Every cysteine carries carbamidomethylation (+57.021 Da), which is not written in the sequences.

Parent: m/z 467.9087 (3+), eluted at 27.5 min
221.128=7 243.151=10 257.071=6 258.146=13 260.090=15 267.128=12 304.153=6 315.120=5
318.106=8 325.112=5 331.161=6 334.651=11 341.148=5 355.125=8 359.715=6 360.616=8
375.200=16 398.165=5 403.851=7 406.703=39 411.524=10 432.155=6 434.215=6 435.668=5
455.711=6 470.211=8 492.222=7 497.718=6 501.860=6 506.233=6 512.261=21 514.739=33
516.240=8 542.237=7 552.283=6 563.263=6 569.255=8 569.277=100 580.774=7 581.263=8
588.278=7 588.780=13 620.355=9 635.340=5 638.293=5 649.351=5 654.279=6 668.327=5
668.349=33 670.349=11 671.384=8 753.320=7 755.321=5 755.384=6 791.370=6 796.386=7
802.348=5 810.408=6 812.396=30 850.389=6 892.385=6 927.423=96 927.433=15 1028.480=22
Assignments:
375.200,y3
512.261,y4
569.277,y5
668.349,y6
755.384,y7
812.396,y8
406.703,y8(2+)
927.423,y9
1028.480,y10
514.739,y10(2+)
588.278,y11(2+)
455.711,y9-NH3(2+)
506.233,y10-NH3(2+)
260.090,internal N[+0.9840]GS
Sequences that fit:
- LIFTN[+0.9840]GSVGHAER (confident)
Modified residues: deamidation on N5 | Elemental formula: C61H96N18O20 | Calculated mass: 1400.7048 Da | Mass error: -0.4 ppm | Bond coverage: 9 of 12 | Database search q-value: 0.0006 | Protein's organism: Caulobacter vibrioides | Order not shown by the fragments: A11-R13

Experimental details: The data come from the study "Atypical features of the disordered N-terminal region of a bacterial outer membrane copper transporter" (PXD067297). Origin (species): Caulobacter vibrioides NA1000. Sample conditions: strain: NA1000; medium: PYE. Peptides were generated by digestion with trypsin. Instrument for these spectra: timsTOF Pro.